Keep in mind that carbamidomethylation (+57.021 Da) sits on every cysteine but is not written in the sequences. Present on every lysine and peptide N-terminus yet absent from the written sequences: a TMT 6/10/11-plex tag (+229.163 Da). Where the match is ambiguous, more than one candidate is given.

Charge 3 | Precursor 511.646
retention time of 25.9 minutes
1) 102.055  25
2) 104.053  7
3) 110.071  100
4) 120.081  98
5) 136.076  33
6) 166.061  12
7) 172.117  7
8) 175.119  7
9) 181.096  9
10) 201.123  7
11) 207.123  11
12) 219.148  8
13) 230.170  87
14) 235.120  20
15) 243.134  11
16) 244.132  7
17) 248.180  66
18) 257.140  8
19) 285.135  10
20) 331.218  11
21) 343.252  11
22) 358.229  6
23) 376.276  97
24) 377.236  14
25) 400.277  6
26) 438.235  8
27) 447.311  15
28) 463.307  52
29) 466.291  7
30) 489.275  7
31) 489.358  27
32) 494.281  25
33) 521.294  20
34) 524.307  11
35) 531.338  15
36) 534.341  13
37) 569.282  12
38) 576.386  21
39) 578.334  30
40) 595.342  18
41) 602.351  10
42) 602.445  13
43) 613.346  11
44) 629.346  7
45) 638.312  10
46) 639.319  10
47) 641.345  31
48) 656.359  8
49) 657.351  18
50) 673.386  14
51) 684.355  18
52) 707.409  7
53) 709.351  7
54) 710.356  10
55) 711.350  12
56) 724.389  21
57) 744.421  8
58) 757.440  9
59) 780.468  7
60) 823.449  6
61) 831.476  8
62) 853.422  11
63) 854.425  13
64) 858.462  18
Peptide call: QMIAANVLSK
How sure: 99%
Chemical formula: C62[13C]8H123N15[15N]2O18S
Monoisotopic mass: 1531.9162 Da
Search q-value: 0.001
From protein: ATP-dependent RNA helicase DHX8 (DHX8, A0A8V0ZZF5)
Residues: 371-380
Species: Gallus gallus
Stretches of unproven order: none
Peak annotations: y1 376.276, y2 463.307, y3 576.386, y7^2 466.291, b1 358.229, b2 489.275, b3 602.351, b4 673.386, b5 744.421, b6 858.462, b4-NH3 656.359, imm(M) 104.053, tag ion 230.170
Likely co-fragmented peptide: FFAEEVDSK (3+, m/z 510.61): b2 524.307, y3 578.334, b3 595.342, b4 724.389, b5 853.422

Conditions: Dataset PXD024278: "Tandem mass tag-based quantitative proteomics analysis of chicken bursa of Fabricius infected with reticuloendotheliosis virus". Sample source (organism): Gallus gallus. Recorded for this sample: strain: specific-pathogen-free chicken; material: bursa of Fabricius; fraction: 5. Digest: trypsin. The instrument in this experiment was Q Exactive Plus; ions were fragmented by HCD.